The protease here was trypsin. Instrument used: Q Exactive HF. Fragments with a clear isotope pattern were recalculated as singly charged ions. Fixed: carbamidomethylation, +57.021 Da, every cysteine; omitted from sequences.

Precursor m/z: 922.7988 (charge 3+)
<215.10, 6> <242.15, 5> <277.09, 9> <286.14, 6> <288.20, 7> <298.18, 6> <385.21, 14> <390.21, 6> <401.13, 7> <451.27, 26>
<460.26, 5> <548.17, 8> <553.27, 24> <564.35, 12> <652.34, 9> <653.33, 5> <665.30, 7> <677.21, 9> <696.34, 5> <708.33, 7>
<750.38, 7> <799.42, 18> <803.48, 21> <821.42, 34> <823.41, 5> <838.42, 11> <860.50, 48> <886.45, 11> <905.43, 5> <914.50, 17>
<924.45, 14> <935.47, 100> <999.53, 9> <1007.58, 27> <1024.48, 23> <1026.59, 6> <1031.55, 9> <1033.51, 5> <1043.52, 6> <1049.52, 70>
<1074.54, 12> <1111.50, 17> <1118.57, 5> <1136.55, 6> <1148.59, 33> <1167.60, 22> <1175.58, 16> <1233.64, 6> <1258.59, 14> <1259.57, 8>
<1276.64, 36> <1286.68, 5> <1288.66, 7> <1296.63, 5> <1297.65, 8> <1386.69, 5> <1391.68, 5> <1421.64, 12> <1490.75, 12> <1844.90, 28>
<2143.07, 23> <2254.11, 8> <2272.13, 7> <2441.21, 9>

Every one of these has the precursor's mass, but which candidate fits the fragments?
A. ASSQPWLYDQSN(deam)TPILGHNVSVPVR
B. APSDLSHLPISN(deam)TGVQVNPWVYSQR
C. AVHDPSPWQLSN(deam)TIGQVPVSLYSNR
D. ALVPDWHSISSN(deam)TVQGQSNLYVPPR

APSDLSHLPISN(deam)TGVQVNPWVYSQR, listed as B.

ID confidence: 95%
Labelled peaks:
| m/z | ion |
|---|---|
| 390.21 | y3 +SQR |
| 553.27 | y4 +Y |
| 652.34 | y5 +V |
| 838.42 | y6 +W |
| 935.47 | y7 +P |
| 1049.52 | y8 +N |
| 1148.59 | y9 +V |
| 1276.64 | y10 +Q |
| 708.33 | b7 |
| 821.42 | b8 +L |
| 1031.55 | b10 +PI |
| 1118.57 | b11 +S |
| 1391.68 | b14 +N(deam)TG |
| 696.34 | b14²⁺ |
| 1490.75 | b15 +V |
| 1296.63 | b24²⁺ |
| 298.18 | internal PIS |
| 451.27 | internal LSHL |